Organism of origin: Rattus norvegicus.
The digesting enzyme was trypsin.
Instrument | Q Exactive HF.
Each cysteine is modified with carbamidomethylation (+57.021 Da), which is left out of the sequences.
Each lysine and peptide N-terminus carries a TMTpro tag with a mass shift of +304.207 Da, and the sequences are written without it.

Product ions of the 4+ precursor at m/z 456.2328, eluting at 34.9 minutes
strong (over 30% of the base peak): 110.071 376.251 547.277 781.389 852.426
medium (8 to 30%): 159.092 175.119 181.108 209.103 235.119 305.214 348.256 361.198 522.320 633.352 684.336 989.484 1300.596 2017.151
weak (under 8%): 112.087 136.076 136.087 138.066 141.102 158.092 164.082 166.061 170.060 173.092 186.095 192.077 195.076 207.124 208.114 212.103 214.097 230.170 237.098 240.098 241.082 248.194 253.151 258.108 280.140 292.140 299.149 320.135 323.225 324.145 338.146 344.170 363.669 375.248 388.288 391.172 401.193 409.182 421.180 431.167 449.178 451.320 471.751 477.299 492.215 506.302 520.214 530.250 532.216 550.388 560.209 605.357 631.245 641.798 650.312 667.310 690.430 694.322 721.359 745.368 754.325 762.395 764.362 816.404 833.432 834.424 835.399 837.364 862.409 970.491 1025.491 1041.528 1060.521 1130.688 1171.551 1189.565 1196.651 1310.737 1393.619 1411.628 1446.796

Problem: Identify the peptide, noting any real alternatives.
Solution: AEQEAHAPHWWR
Match confidence: confident, 99%

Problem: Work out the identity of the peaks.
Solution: imm H = 110.071, imm R-NH3 = 112.087, y1-NH3+ = 158.092, imm W = 159.092, y1+ = 175.119, int. AH-CO = 181.108, int. PH-CO = 207.124, int. AH = 209.103, int. PH = 235.119, int. EQ-H2O = 240.098, int. EQ = 258.108, int. AHA = 280.140, cleaved tag = 305.214, int. EAH-H2O = 320.135, int. HW = 324.145, int. EAH = 338.146, y2-NH3+ = 344.170, a1+ = 348.256, y2+ = 361.198, b1+ = 376.251, int. EAHA = 409.182, a2+ = 477.299, y3-NH3+ = 530.250, y3+ = 547.277, a3+ = 605.357, b3+ = 633.352, y10-H2O++ = 650.312, y4-NH3+ = 667.310, y4+ = 684.336, b4-NH3+ = 745.368, b4+ = 762.395, y5-NH3+ = 764.362, y5+ = 781.389, b5-NH3+ = 816.404, b5+ = 833.432, y6-NH3+ = 835.399, y6+ = 852.426, b6+ = 970.491, y7+ = 989.484, b7+ = 1041.528, y8+ = 1060.521, y9-H2O+ = 1171.551, y9+ = 1189.565, y10-NH3+ = 1300.596

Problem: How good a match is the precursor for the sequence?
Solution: The m/z calculates to 456.2331, so the error is -0.6 ppm.

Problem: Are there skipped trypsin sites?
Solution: The peptide contains none.

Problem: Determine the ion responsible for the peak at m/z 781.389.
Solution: The signal at m/z 781.389 is annotated y5+: the last 5 residues (PHWWR), charge 1+.